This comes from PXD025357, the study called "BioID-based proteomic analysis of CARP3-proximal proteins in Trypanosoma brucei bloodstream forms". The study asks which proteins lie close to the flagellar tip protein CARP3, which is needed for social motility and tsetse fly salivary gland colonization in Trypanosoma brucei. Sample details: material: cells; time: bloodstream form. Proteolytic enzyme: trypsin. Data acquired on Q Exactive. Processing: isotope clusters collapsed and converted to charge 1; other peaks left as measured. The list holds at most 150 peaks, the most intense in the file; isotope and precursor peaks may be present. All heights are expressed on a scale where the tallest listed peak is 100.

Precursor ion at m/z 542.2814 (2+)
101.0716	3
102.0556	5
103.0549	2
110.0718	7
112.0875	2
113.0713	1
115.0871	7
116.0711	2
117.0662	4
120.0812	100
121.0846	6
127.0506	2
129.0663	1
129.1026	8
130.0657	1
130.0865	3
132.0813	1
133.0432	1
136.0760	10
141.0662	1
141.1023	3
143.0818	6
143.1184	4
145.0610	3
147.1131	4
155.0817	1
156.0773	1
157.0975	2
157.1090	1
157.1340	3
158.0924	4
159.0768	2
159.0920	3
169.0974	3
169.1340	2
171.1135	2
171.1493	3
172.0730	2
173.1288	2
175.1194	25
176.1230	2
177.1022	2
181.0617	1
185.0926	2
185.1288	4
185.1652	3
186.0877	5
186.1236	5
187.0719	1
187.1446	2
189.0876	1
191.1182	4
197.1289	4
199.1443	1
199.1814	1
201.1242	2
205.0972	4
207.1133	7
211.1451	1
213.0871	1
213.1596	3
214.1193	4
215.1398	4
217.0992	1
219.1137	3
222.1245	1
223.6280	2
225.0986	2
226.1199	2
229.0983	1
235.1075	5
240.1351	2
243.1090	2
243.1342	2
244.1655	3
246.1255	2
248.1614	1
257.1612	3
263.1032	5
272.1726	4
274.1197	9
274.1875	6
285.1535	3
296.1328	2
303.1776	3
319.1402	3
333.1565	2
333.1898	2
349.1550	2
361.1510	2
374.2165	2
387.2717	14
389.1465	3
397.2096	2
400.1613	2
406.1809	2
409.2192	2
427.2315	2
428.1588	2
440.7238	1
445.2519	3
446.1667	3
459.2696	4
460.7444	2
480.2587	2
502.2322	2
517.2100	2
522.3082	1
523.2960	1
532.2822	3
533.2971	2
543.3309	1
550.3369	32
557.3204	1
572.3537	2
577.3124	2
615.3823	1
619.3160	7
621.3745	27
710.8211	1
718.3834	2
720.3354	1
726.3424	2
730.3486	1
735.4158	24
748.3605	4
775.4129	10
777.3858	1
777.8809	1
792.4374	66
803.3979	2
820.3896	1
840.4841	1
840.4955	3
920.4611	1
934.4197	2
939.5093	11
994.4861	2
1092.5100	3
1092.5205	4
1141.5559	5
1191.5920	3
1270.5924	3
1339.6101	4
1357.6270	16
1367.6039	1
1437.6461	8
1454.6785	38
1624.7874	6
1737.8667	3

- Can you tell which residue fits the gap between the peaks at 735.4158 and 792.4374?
  Difference 57.0216, in line with glycine (G) (residue mass 57.0215).

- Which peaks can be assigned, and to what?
  y1 +R	175.12
y2 +V	274.19
y3 +L	387.27
y4 +Y	550.34
y5 +A	621.37
y6 +N	735.42
y7 +G	792.44
y8 +F	939.51
b2 +GS	145.06
b4 +FG	349.16
y1-H2O	157.11
y1-NH3	158.09
y2-NH3	257.16
y6-NH3	718.38
y7-NH3	775.41
b2-H2O	127.05
b3-H2O	274.12
b5-NH3	446.17
b6-NH3	517.21
a2	117.07
int. GN	172.07
int. FG-CO	177.10
int. LV-CO	185.17
int. NA	186.09
int. FG	205.10
int. SF-CO	207.11
int. LV	213.16
int. SF-H2O	217.10
int. SF	235.11
int. GNA	243.11
int. FGN	319.14
immonium R-NH3	112.09
immonium F	120.08
immonium Y	136.08
immonium F M+1	121.08
y1 M+1	176.12

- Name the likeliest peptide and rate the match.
  GSFGNAYLVR (high)

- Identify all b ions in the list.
  b2 and b4.